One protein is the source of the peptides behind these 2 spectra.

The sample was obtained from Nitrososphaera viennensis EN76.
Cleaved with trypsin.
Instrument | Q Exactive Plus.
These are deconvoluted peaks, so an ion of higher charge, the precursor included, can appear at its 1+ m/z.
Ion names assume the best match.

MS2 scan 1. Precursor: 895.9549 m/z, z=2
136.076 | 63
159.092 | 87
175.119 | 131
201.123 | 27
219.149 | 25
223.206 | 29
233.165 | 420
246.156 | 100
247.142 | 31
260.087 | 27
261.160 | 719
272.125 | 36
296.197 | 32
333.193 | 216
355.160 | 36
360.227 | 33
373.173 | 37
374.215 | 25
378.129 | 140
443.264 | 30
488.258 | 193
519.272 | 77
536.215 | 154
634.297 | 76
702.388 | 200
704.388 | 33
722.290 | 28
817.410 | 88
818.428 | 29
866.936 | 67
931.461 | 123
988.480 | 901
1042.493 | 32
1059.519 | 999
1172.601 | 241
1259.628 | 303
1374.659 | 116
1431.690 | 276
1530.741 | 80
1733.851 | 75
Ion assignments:
- 175.119: y1
- 201.123: int(SL)
- 219.149: int(FV-28)
- 233.165: a2
- 246.156: y2
- 247.142: int(FV)
- 260.087: int(GDS)
- 261.160: b2
- 272.125: int(VGD)
- 360.227: b3
- 373.173: int(GDSL)
- 374.215: y3
- 488.258: y4
- 702.388: y6
- 817.410: y7
- 931.461: y8
- 988.480: y9
- 1042.493: y10-17
- 1059.519: y10
- 1172.601: y11
- 1259.628: y12
- 1374.659: y13
- 1431.690: y14
- 1530.741: y15
Proposed peptide: LFVGDSLAGNDTINQAR - 0.99

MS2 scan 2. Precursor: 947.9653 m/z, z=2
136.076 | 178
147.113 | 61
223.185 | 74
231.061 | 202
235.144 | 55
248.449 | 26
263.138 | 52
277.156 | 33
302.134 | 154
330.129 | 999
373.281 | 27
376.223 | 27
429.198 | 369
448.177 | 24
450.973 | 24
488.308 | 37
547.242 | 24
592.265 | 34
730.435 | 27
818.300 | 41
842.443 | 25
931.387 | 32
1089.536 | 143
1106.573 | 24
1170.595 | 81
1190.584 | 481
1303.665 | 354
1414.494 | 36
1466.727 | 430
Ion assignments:
- 136.076: immonium Y
- 147.113: y1
- 231.061: b2
- 235.144: int(VY-28)
- 263.138: int(VY)
- 277.156: int(YL)
- 302.134: a3
- 330.129: b3
- 373.281: y3
- 376.223: int(VYL)
- 429.198: b4
- 488.308: y4
- 592.265: b5
- 730.435: y6
- 1089.536: y9
- 1190.584: y10
- 1303.665: y11
- 1466.727: y12
Proposed peptide: DDVVYLTDEDIEDLLK - 0.99

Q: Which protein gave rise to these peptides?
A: Signal recognition particle receptor FtsY (ftsY, A0A060HW94).

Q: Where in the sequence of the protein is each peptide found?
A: LFVGDSLAGNDTINQAR (224-240), DDVVYLTDEDIEDLLK (506-521).

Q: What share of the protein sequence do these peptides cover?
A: 33 of 521 residues, which is 6%.